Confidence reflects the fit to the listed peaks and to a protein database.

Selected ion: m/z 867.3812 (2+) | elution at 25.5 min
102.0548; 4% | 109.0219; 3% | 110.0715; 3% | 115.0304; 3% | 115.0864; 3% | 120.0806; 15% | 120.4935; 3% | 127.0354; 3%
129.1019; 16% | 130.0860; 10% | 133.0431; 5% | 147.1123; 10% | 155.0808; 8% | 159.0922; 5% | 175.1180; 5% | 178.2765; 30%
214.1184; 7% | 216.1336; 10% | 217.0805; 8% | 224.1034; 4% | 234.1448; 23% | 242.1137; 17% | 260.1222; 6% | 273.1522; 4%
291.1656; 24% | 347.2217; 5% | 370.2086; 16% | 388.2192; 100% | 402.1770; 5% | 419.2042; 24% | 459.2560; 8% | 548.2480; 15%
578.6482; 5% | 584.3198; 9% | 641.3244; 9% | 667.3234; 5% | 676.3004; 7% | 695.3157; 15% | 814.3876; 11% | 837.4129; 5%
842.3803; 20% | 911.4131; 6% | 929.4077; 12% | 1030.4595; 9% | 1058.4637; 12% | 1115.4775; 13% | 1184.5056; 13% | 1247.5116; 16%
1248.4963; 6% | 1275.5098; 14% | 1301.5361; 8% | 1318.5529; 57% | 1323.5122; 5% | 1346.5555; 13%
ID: RFDEFFSEGC(cam)APGSK, high, 99%
Calculated monoisotopic mass: 1732.7515 Da
Precursor mass error: -2.1 ppm
Intensity explained: 80%
Bonds covered: 12 of 14
From protein: Serotransferrin (TF, P02787)
Protein positions: 494-508
Specificity: one end was not made by the enzyme
Fragment annotation:
102.05 → Imm-E
120.08 → Imm-F
129.10 → y1-H2O
130.09 → y1-NH3
133.04 → Imm-C(cam)
147.11 → y1
155.08 → int. PG
216.13 → y2-H2O
217.08 → int. SE
224.10 → int. PGS-H2O
234.14 → y2
242.11 → int. PGS
273.15 → y3-H2O
291.17 → y3
370.21 → y4-H2O
388.22 → y4
402.18 → b3-NH3
419.20 → b3
459.26 → y5
548.25 → b4
667.32 → a5
676.30 → y7
695.32 → b5
814.39 → a6
842.38 → b6
911.41 → b7-H2O
929.41 → b7
1030.46 → a8
1058.46 → b8
1115.48 → b9
1247.51 → a10
1275.51 → b10
1318.55 → a11
1346.56 → b11

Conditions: The sample was sourced from Homo sapiens. The sample: material: conditioned medium; strain: follower subpopulation. Cleavage enzyme: trypsin. Which instrument and fragmentation? Thermo Orbitrap Fusion Lumos Tribrid and HCD.